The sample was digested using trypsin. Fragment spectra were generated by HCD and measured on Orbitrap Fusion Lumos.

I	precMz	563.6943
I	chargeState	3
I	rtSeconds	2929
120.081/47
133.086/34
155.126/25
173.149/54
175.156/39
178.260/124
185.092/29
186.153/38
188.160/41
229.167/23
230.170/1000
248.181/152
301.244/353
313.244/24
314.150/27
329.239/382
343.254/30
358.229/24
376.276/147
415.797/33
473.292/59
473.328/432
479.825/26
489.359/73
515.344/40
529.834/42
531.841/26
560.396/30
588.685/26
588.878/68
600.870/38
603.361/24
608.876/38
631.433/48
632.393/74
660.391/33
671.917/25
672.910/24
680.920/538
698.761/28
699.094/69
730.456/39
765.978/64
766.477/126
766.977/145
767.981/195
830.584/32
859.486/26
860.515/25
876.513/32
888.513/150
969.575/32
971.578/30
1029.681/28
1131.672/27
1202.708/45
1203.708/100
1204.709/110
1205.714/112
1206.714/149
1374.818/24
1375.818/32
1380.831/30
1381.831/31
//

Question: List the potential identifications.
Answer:
* [TMT6plex]-VPSFAQK[TMT6plex]PK[TMT6plex] | 0.99

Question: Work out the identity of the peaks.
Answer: tag ion = 230.170; y8^2 = 680.920; y2 = 473.328; b1 = 329.239; a1 = 301.244; int PSFAQK[TMT6plex] = 888.513; y1 = 376.276; y7^2 = 632.393; y6^2 = 588.878; imm. F = 120.081; y5^2 = 515.344; b7^2 = 608.876; b4 = 660.391; y3^2 = 415.797; y3 = 830.584; y5 = 1029.681; y4^2 = 479.825; b6 = 859.486; y8-18^2 = 671.917